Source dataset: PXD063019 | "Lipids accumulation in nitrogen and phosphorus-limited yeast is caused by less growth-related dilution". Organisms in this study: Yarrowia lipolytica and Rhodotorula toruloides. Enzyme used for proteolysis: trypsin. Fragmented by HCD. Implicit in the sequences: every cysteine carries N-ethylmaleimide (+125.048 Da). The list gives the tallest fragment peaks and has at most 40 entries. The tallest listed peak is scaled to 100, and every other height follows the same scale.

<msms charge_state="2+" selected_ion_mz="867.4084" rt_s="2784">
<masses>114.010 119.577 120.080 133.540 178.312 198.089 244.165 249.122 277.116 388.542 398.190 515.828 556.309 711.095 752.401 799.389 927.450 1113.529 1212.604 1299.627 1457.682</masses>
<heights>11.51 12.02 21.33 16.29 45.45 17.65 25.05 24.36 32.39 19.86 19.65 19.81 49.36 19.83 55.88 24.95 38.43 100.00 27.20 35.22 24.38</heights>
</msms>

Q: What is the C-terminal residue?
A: Lysine, i.e. K.

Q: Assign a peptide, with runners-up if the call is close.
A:
  FESASVWQNEPSQPK [confident, 99%]

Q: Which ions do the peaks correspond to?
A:
120.08,immonium F
244.17,y(2)
249.12,a(2)
277.12,b(2)
556.31,y(5)
799.39,y(7)
927.45,y(8)
1113.53,y(9)
1212.60,y(10)
1299.63,y(11)
1457.68,y(13)